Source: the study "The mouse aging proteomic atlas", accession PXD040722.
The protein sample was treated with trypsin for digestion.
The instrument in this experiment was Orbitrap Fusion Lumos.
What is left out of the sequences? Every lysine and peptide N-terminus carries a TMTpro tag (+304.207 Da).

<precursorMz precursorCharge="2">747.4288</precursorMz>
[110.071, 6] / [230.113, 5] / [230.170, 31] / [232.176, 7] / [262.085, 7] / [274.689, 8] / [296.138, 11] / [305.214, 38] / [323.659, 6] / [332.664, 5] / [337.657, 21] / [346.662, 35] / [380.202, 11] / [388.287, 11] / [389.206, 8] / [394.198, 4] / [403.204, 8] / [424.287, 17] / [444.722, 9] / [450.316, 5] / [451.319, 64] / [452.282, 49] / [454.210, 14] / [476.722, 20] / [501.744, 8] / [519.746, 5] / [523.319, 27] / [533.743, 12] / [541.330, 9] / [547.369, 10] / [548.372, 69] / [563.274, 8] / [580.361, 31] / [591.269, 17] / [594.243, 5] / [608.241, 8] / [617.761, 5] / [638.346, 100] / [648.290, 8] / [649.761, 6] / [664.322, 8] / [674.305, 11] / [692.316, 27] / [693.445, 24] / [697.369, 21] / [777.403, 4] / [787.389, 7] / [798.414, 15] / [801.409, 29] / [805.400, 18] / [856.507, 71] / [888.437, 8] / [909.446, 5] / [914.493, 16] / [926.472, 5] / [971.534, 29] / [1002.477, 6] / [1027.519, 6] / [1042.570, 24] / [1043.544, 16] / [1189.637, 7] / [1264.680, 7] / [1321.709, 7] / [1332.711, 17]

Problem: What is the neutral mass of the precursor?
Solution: It comes to 1492.843 Da, via (m/z − 1.00728) × 2.

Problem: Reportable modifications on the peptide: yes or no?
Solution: Modified: yes (deamidation on N3).

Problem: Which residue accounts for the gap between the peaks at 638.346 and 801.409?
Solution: Delta = 163.063; match: tyrosine (Y) (residue mass 163.063).

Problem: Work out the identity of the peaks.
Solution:
mz,ion
305.214,tag ion
424.287,a1
451.319,y1
452.282,b1
523.319,b2
580.361,y2
638.346,b3
693.445,y3
801.409,b4
856.507,y4
914.493,b5
971.534,y5
1042.570,y6
1043.544,b6

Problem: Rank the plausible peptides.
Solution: FAN[Deamidated]YIEK - secure, 99%

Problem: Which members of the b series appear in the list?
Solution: b1, b2, b3, b4, b5 and b6.

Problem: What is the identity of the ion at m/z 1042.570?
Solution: The annotation at m/z 1042.570 is y6, which stands for the last 6 residues (ANYIEK), charge 1+.

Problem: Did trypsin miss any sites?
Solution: Zero.

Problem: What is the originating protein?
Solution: Desmin (Des, P31001), residues 118 to 124.